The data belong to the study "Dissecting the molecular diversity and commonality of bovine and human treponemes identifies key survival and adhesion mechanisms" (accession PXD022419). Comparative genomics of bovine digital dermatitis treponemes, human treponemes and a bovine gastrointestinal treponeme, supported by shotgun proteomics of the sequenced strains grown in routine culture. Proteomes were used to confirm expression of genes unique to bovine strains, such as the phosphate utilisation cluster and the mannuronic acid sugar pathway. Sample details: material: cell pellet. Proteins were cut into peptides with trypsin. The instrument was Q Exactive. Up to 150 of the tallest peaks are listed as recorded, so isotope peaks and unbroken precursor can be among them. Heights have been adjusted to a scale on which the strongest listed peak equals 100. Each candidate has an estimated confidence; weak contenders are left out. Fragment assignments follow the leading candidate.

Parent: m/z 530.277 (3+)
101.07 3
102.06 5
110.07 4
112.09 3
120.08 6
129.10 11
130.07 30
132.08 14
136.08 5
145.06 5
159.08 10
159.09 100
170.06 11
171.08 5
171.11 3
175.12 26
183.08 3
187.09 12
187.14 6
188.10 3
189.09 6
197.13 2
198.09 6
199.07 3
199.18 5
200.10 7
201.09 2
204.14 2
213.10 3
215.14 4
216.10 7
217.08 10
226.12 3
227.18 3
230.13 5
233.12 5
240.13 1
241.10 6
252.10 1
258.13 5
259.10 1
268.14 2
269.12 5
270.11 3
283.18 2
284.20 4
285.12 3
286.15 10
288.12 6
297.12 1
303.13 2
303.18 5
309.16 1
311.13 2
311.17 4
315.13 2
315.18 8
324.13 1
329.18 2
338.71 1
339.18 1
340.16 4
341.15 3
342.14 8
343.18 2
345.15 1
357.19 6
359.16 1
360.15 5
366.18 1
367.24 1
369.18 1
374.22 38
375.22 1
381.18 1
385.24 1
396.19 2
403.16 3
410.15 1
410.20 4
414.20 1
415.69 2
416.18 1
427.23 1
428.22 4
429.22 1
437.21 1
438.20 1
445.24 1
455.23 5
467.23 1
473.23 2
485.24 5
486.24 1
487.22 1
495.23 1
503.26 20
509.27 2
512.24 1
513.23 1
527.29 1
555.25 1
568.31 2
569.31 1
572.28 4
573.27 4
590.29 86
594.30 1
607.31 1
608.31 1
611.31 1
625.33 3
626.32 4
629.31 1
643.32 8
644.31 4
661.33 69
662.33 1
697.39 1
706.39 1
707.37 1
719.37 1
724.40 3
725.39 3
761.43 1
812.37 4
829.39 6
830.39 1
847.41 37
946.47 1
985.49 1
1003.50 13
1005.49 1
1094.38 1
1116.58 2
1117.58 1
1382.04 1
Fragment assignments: 159.09: imm W; 590.29: y5+; 661.33: y6+; 374.22: y3+; 847.41: y7+; 175.12: y1+; 503.26: y4+; 1003.50: y9+; 286.15: y2-NH3+; 217.08: internal SE; 159.08: internal AS; 643.32: y6-H2O+; 342.14: b4-H2O+; 216.10: internal NT; 200.10: internal AQ; 288.12: internal ASE; 357.19: y3-NH3+; 198.09: internal NT-H2O; 187.14: internal TL-CO; 189.09: internal SE-CO; 829.39: y7-H2O+; 241.10: b3-H2O+; 102.06: imm E; 199.18: internal LL-CO; 258.13: internal WA; 360.15: b4+; 455.23: b5-H2O+; 145.06: b2+; 303.18: y2+; 485.24: y4-H2O+; 230.13: internal WA-CO; 311.17: internal NTL-H2O; 284.20: internal LLG; 215.14: internal TL; 572.28: y5-H2O+; 573.27: y5-NH3+; 626.32: b7-NH3+; 625.33: b7-H2O+; 101.07: imm Q; 285.12: internal SNT-H2O; 183.08: internal EA-H2O; 171.11: internal LG; 227.18: internal LL; 188.10: internal NT-CO; 270.11: internal ASE-H2O; 724.40: b8-H2O+; 112.09: imm R-NH3; 725.39: b8-NH3+; 199.07: internal SE-H2O; 197.13: internal TL-H2O; 473.23: b5+; 343.18: internal GVW; 329.18: internal NTL; 568.31: b6-H2O+; 303.13: internal SNT; 415.69: y7-NH3++; 1116.58: y10+; 201.09: internal EA; 445.24: a5+; 259.10: b3+; 416.18: internal SEAQ; 662.33: y6+ iso1; 985.49: y9-H2O+; 345.15: internal WAS; 830.39: y7-H2O+ iso1; 946.47: y8+; 1117.58: y10+ iso1; 359.16: internal ASEA; 385.24: internal TLLG; 375.22: y3+ iso1
Candidate sequences: {"GSNTLLGVWASEAQR": "99%"}
Calculated mass: 1587.8005 Da
Matched intensity: 76%
Bond coverage: 13 of 14
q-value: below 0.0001
Protein match: 5'-Nucleotidase C-terminal domain-containing protein (HMPREF9195_01411, A0AA87NRB0)
Order not shown by the fragments: G1-S2